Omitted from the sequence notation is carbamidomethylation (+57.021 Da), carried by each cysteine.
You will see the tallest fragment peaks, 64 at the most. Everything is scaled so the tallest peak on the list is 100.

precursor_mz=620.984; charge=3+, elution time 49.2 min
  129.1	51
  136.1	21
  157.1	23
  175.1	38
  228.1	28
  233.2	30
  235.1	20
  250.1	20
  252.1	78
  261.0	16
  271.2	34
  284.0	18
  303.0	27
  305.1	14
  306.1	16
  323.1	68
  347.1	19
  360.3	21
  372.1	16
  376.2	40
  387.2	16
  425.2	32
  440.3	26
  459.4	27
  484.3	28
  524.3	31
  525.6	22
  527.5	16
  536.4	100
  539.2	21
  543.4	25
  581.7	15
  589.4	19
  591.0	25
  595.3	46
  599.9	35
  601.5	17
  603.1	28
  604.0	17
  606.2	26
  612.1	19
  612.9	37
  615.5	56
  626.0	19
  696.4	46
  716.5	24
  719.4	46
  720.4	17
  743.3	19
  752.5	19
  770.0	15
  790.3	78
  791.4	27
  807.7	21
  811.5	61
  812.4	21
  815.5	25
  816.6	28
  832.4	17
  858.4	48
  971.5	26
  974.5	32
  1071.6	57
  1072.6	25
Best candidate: NHAPEGLAPYDTAVLHR
Estimated confidence: 99%
Alternative assignments: nothing close
Modified residues: none
Chemical formula: C82H125N25O25
Calculated monoisotopic mass: 1859.9278 Da
Explained intensity: 46%
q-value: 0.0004
Residues whose order the peaks leave open: N1-H2, P4-G6, L15-H16
Peak annotations: 136.1 imm Y; 157.1 y1-H2O+ or y2++; 175.1 y1+; 235.1 b2-NH3+; 252.1 b2+; 305.1 b3-H2O+; 306.1 b3-NH3+; 323.1 b3+; 360.3 b7++; 425.2 y3+; 524.3 y4+; 536.4 y9++; 595.3 y5+; 606.2 b6+; 696.4 y6+; 770.0 y14++; 790.3 b8+; 791.4 b8+ 13C; 811.5 y7+; 812.4 y7+ 13C; 974.5 y8+; 1071.6 y9+; 1072.6 y9+ 13C

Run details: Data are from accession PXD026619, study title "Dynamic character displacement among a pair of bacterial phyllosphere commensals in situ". The study covers Rhizobium sp. Leaf68 and Sphingomonas sp. Leaf257. Protease used: trypsin. Data were collected with HCD fragmentation on Orbitrap Fusion. Low-resolution MS/MS; allow 0.5 m/z on fragment masses.